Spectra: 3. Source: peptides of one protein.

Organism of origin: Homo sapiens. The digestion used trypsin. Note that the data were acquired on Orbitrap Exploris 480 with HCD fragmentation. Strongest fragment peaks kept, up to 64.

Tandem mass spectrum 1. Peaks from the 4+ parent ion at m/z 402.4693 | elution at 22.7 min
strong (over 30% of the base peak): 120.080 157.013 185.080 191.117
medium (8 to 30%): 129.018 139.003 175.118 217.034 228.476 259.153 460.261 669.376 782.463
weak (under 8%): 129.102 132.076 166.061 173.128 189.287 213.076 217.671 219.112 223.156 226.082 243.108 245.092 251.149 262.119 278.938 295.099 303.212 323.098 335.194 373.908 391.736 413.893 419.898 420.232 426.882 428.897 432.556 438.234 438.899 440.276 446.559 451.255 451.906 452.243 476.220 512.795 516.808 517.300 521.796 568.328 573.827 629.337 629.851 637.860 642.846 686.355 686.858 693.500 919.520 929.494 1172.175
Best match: AFNQNIHLTQHKR
Match confidence: secure
Other candidates: none
Marked peaks: 175.118 y(1), 303.212 y(2), 440.276 y(3), 568.328 y(4), 669.376 y(5), 335.194 y(5)^2, 782.463 y(6), 391.736 y(6)^2, 919.520 y(7), 460.261 y(7)^2, 516.808 y(8)^2, 573.827 y(9)^2, 637.860 y(10)^2, 219.112 b(2), 451.255 y(7)-H2O^2, 629.337 y(10)-NH3^2, 686.355 y(11)-NH3^2, 191.117 a(2), 223.156 internal-IH-CO, 243.108 internal-NQ, 251.149 internal-IH, 262.119 internal-FN, 120.080 imm. F, 686.858 y(11)-NH3^2 M+1

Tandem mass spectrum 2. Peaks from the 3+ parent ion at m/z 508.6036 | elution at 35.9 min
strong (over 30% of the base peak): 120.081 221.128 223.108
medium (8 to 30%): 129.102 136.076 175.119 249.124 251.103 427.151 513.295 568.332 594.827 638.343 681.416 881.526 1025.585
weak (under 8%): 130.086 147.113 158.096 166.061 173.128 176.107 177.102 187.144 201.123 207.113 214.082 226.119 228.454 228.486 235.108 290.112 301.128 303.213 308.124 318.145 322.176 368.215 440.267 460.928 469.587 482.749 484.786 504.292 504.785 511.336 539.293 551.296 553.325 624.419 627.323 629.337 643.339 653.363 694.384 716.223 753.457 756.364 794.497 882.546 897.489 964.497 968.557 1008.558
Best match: TFSYGSSLIQHRK
Match confidence: secure
Other candidates: none
Marked peaks: 147.113 y(1), 303.213 y(2), 440.267 y(3), 568.332 y(4), 681.416 y(5), 794.497 y(6), 881.526 y(7), 968.557 y(8), 484.786 y(8)^2, 1025.585 y(9), 513.295 y(9)^2, 594.827 y(10)^2, 638.343 y(11)^2, 249.124 b(2), 129.102 y(1)-H2O, 130.086 y(1)-NH3, 1008.558 y(9)-NH3, 504.292 y(9)-H2O^2, 504.785 y(9)-NH3^2, 629.337 y(11)-H2O^2, 318.145 b(3)-H2O, 221.128 a(2), 173.128 internal-SL-CO, 201.123 internal-SL, 207.113 internal-FS-CO, 223.108 internal-SY-CO, 235.108 internal-FS, 251.103 internal-SY, 290.112 internal-SYG-H2O, 308.124 internal-SYG, 120.081 imm. F, 136.076 imm. Y

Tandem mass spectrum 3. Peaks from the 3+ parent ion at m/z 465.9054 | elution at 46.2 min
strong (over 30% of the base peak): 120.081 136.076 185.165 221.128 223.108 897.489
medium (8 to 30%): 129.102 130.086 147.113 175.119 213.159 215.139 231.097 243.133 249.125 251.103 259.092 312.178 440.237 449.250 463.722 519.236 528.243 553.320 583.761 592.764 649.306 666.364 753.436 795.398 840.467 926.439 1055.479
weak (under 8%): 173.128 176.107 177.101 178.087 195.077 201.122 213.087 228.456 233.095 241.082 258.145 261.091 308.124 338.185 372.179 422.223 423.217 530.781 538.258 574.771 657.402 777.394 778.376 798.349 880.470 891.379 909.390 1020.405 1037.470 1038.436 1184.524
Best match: TFSYGSSLIQHR
Match confidence: secure
Other candidates: none
Marked peaks: 175.119 y(1), 312.178 y(2), 440.237 y(3), 553.320 y(4), 753.436 y(6), 840.467 y(7), 897.489 y(8), 449.250 y(8)^2, 530.781 y(9)^2, 249.125 b(2), 422.223 y(3)-H2O, 880.470 y(8)-NH3, 221.128 a(2), 173.128 internal-SL-CO, 201.122 internal-SL, 223.108 internal-SY-CO, 251.103 internal-SY, 308.124 internal-SYG, 120.081 imm. F, 136.076 imm. Y

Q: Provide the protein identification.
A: Zinc finger protein 184 (ZNF184, Q99676).

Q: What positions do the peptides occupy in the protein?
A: TFSYGSSLIQHR (566-577), TFSYGSSLIQHRK (566-578), AFNQNIHLTQHKR (594-606).

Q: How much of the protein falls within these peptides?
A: A total of 26 of 751 residues (3%).